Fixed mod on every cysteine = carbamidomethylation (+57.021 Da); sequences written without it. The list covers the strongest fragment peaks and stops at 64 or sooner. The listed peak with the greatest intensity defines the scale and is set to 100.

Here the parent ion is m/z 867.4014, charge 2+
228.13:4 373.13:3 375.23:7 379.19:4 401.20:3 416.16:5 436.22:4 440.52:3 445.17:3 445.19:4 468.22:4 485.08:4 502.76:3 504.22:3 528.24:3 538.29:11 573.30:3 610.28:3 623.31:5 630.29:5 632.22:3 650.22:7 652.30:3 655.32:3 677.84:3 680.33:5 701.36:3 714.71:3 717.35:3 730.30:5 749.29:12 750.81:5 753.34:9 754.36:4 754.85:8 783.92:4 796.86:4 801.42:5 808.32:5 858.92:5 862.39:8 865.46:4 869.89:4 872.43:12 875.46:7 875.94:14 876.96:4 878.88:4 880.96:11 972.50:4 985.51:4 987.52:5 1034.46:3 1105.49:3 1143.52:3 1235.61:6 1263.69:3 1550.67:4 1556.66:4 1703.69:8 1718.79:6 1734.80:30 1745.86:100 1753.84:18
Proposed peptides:
  VETCCVIGNYYSLR (confidence 0.90)
Modified residues: only the fixed ones
Formula: C74H116N20O24S2
Theoretical neutral mass: 1732.7913 Da
Error: -1.7 ppm
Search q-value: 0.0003
Source protein: Cell division cycle protein 23 homolog (Cdc23, Q8BGZ4)
Neutral mass: 1732.788 Da
Stretches of unproven order: V1-E2, T3-C5, G8-N9, Y11-R14
Assignments: 538.29 is y4, 632.22 is b5-H2O, 650.22 is b5, 701.36 is y5, 749.29 is b6, 753.34 is y12++, 862.39 is b7, 872.43 is y7, 985.51 is y8

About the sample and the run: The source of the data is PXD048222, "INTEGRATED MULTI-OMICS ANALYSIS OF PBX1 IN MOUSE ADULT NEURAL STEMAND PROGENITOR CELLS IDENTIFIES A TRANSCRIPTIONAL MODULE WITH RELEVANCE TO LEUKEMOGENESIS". The sample analysed here came from Mus musculus. Digestion: trypsin. The measurements were made on timsTOF Pro 2. Where isotope peaks gave a fragment's charge, it was converted to its singly charged m/z.